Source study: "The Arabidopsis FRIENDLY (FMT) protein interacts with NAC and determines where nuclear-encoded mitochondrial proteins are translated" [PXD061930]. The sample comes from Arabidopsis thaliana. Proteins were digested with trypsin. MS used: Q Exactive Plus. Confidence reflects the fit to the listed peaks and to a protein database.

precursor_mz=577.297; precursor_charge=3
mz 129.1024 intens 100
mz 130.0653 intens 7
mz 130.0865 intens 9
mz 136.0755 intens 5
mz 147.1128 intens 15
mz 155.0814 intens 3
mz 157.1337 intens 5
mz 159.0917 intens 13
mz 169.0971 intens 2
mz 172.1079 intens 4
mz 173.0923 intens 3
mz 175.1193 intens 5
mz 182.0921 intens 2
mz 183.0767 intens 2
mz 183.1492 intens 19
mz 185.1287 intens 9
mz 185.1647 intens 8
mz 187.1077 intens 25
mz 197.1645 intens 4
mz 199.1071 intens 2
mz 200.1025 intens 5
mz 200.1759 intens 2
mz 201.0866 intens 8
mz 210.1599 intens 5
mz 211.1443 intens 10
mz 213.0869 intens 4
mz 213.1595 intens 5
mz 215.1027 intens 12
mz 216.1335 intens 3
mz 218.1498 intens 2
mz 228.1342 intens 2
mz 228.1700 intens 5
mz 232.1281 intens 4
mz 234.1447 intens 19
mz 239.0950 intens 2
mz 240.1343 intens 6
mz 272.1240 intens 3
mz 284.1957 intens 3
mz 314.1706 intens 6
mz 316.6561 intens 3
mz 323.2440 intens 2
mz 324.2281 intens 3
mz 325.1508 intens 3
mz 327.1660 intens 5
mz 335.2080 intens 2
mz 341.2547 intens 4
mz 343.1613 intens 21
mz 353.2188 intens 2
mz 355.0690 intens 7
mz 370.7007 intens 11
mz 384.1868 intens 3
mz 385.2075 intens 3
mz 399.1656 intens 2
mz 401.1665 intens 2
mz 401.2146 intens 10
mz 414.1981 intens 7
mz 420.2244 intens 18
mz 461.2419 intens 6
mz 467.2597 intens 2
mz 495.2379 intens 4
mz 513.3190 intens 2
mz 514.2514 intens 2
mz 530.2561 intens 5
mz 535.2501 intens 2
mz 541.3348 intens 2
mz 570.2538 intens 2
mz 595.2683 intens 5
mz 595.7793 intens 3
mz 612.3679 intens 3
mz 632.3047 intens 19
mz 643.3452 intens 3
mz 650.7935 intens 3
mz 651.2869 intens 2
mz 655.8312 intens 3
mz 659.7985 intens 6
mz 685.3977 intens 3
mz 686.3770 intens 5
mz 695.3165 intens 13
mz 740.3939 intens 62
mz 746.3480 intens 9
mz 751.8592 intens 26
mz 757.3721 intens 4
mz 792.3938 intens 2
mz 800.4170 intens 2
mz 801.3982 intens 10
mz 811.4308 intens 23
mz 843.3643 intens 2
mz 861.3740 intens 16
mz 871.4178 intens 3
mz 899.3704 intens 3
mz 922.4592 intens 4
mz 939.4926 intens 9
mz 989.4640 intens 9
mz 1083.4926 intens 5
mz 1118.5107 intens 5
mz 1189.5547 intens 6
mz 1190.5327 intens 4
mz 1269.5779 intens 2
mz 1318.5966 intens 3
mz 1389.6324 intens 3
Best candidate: KVLAEAEKDNPDWSK
Probability: 0.99
PTMs: none; Molecular formula: C76H120N20O26; Calculated mass: 1728.8683 Da; Explained intensity: 49%; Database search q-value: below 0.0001; Measured neutral mass: 1728.869 Da; Order not shown by the fragments: none
Assignments: 129.1024 [y_1-18] | 130.0865 [y_1-17] | 147.1128 [y_1] | 159.0917 [imm W] | 200.1759 [a_2] | 210.1599 [b_2-18] | 211.1443 [b_2-17] | 216.1335 [y_2-18] | 228.1700 [b_2] | 234.1447 [y_2] | 272.1240 [int. AEA] | 284.1957 [int. VLA] | 314.1706 [int. LAE] | 316.6561 [y_5^2+] | 323.2440 [b_3-18] | 324.2281 [b_3-17] | 341.2547 [b_3] | 385.2075 [int. LAEA] | 399.1656 [int. PDW] | 401.1665 [int. AEAE] | 420.2244 [y_3] | 495.2379 [y_8^2+] | 535.2501 [y_4] | 541.3348 [b_5] | 612.3679 [b_6] | 632.3047 [y_5] | 650.7935 [y_11-18^2+] | 651.2869 [y_11-17^2+] | 655.8312 [b_12^2+] | 659.7985 [y_11^2+] | 695.3165 [y_12^2+] | 746.3480 [y_6] | 751.8592 [y_13^2+] | 792.3938 [b_14^2+] | 801.3982 [y_14^2+] | 843.3643 [y_7-18] | 861.3740 [y_7] | 989.4640 [y_8] | 1118.5107 [y_9] | 1189.5547 [y_10] | 1318.5966 [y_11] | 1389.6324 [y_12]
Probable co-eluting peptide: DVQAPIEPER/2 at m/z 577.30, with 175.1193 [y_1] | 215.1027 [b_2] | 343.1613 [b_3] | 401.2146 [y_3] | 414.1981 [b_4] | 530.2561 [y_4] | 643.3452 [y_5] | 740.3939 [y_6] | 811.4308 [y_7] | 939.4926 [y_8]